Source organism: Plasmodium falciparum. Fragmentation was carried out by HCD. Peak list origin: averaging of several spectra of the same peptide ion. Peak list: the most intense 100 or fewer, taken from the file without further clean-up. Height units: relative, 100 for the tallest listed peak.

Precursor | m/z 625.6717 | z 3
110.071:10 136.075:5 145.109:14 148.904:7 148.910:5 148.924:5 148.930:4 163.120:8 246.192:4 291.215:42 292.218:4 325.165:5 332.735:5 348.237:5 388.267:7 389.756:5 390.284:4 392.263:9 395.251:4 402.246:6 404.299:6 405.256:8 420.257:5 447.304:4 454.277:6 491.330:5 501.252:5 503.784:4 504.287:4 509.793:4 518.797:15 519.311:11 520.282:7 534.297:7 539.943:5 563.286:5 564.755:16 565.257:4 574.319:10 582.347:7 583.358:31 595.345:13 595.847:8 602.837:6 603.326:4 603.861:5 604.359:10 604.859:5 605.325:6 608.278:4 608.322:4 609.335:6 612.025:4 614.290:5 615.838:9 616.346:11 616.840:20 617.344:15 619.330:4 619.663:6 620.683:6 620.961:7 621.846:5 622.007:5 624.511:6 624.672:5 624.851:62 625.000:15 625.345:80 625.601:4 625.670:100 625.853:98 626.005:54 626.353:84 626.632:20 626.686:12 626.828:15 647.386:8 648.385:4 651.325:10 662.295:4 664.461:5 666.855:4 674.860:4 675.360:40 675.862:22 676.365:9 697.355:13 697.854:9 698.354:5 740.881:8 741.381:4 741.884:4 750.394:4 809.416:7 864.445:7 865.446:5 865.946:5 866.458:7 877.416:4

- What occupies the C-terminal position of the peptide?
  Lysine, i.e. K.

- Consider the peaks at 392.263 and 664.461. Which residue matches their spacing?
  Peak-to-peak difference 272.198; matches lysine (K) with an iTRAQ 4-plex tag, residue mass 272.197.

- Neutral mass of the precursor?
  1873.993 Da, which is the difference m/z − 1.00728 multiplied by 3.

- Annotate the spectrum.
  291.215: y1 +K(+144.10)
392.263: y2 +T
664.461: y3 +K(+144.10)
332.735: y3^2+
389.756: y4^2+ +N
454.277: y5^2+ +E
518.797: y6^2+ +E
675.360: y9^2+ +PTD
740.881: y10^2+ +M
809.416: y11^2+ +H
539.943: y11^3+
395.251: b2 +(+144.10)-IH
509.793: y6-18^2+
666.855: y9-17^2+
619.663: precursor-18^3+
625.670: precursor^3+
617.344: int(ENK(+144.10)T)
110.071: imm. H
145.109: whole tag
292.218: y1 isotope
626.005: precursor^3+ isotope
675.862: y9^2+ isotope
676.365: y9^2+ 2nd isotope
741.381: y10^2+ isotope
741.884: y10^2+ 2nd isotope

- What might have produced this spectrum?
  1) (+144.10)-IHMPTDEENK(+144.10)TK(+144.10), almost certain